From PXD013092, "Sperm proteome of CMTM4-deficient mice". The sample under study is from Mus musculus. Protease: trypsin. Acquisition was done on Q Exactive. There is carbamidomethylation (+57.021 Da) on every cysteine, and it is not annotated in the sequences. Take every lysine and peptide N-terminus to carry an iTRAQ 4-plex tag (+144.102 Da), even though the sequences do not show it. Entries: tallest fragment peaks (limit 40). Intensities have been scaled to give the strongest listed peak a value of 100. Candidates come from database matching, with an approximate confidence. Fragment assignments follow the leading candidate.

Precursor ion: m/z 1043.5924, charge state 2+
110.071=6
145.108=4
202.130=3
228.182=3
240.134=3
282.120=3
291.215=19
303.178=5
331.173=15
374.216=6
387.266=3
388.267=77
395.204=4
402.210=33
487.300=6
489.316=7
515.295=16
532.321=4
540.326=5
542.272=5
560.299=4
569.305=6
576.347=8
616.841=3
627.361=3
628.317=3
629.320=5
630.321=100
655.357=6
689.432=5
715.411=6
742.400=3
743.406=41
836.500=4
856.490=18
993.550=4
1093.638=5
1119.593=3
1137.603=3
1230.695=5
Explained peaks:
mz,ion
291.215,y1
388.267,y2
489.316,y3
576.347,y4
689.432,y5
836.500,y6
1093.638,y9
1230.695,y10
202.130,b1
331.173,b2
402.210,b3
515.295,b4
630.321,b5
743.406,b6
856.490,b7
993.550,b8
1137.603,b10
569.305,b10 2+
1119.593,b10-H2O
560.299,b10-H2O 2+
616.841,b11-H2O 2+
303.178,a2
374.216,a3
487.300,a4
715.411,a6
282.120,HGS internal
395.204,LHGS internal
110.071,imm H
145.108,whole tag
Matches:
1) GEALDLLHGSLFLSTPK (confident, 99%)
Modified residues: only the fixed ones; Monoisotopic mass: 2085.1714 Da; Precursor mass error: -0.5 ppm; Intensity explained: 91%; Backbone bonds with an ion: 15 of 16; Source protein: L-lactate dehydrogenase C chain (Ldhc, P00342)